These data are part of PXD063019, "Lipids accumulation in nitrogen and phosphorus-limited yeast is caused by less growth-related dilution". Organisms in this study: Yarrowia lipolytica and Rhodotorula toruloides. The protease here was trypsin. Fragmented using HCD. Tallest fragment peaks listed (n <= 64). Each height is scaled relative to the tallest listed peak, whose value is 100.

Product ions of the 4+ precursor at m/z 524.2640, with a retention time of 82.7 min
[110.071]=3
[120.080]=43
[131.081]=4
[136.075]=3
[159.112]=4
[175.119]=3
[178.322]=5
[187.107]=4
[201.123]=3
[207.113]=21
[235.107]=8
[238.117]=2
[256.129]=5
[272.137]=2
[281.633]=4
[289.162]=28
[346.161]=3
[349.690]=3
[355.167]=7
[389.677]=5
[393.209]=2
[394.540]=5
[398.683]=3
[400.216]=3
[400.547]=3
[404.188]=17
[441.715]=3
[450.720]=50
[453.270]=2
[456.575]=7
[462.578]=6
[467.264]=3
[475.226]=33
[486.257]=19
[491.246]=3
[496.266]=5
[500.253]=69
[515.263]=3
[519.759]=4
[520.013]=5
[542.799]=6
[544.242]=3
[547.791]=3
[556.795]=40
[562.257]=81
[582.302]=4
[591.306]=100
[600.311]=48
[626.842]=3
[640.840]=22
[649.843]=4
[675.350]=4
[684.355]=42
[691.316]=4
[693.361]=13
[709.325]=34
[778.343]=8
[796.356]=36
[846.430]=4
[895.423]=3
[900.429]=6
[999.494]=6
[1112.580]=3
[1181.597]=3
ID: RFVGHTSDVLSVSFSADNR
Estimated confidence: very strong
Mods: none
Theoretical neutral mass: 2093.0290 Da
Explained intensity: 90%
Bond coverage: 13 of 18
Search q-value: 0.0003
Fragment assignments: 175.119 (y(1)+), 289.162 (y(2)+), 404.188 (y(3)+), 475.226 (y(4)+), 238.117 (y(4)++), 562.257 (y(5)+), 281.633 (y(5)++), 709.325 (y(6)+), 355.167 (y(6)++), 796.356 (y(7)+), 398.683 (y(7)++), 895.423 (y(8)+), 349.690 (b(6)++), 393.209 (b(7)++), 900.429 (b(8)+), 450.720 (b(8)++), 999.494 (b(9)+), 500.253 (b(9)++), 1112.580 (b(10)+), 556.795 (b(10)++), 600.311 (b(11)++), 400.547 (b(11)+++), 649.843 (b(12)++), 693.361 (b(13)++), 462.578 (b(13)+++), 272.137 (y(2)-NH3+), 544.242 (y(5)-H2O+), 691.316 (y(6)-H2O+), 346.161 (y(6)-H2O++), 778.343 (y(7)-H2O+), 389.677 (y(7)-H2O++), 441.715 (b(8)-H2O++), 491.246 (b(9)-H2O++), 547.791 (b(10)-H2O++), 1181.597 (b(11)-H2O+), 591.306 (b(11)-H2O++), 640.840 (b(12)-H2O++), 684.355 (b(13)-H2O++), 519.759 (p-H2O++++), 520.013 (p-NH3++++), 159.112 (internal-SV-CO), 187.107 (internal-SV), 201.123 (internal-LS), 207.113 (internal-SF-CO), 235.107 (internal-SF), 110.071 (H immonium), 120.080 (F immonium)